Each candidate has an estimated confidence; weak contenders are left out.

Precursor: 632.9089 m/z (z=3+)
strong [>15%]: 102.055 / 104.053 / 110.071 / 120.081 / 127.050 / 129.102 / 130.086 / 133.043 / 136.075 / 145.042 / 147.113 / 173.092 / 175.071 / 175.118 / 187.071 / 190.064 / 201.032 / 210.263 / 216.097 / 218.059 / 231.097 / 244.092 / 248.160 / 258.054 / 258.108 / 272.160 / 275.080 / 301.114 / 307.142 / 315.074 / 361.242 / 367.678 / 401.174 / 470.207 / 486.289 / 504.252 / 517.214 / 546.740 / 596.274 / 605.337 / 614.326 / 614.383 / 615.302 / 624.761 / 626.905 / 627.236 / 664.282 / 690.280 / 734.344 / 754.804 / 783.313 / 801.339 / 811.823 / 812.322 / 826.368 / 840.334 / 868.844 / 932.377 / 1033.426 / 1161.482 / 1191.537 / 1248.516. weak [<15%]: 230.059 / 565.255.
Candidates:
  C(+57.02)GGGGEMSQTMHC(+57.02)TNNR - 0.99
Modified residues: carbamidomethylation on C1 and carbamidomethylation on C13; Monoisotopic mass: 1895.7131 Da; Mass error: -4.3 ppm; Intensity explained: 57%; Bond coverage: 14 of 16; Protein: Uncharacterized protein LOC116296055 (LOC116296055, A0A6P8HU03); Location: 62-78
Peak assignments:
ion	m/z
y(6)	801.339
a(1)	133.043
y(5)	664.282
y(8)	1033.426
y(10)++	624.761
imm(H)	110.071
y(15)++	840.334
y(16)++	868.844
b(2)	218.059
y(7)	932.377
b(3)	275.080
y(11)++	690.280
y(1)	175.118
a(2)	190.064
y(4)	504.252
y(14)++ M+1	812.322
y(13)++	783.313
int GE	187.071
y(10)	1248.516
prec-NH3+++	627.236
y(14)++	811.823
y(6)++	401.174
y(8)++	517.214
prec-H2O+++	626.905
imm(E)	102.055
y(9)	1161.482
int GGE	244.092
y(12)++	754.804
imm(M)	104.053
int SQ	216.097
int GGGE	301.114

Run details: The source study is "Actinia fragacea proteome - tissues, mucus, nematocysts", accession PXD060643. Organism(s): Actinia fragacea. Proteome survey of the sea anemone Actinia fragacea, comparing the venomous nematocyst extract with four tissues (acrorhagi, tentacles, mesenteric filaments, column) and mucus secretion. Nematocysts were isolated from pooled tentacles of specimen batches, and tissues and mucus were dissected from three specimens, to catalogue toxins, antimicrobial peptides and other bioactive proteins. Sample details: material: nematocysts; extract: SDT buffer protein extract, trypsin digest. Cleaved with trypsin. MS instrument: Q Exactive HF.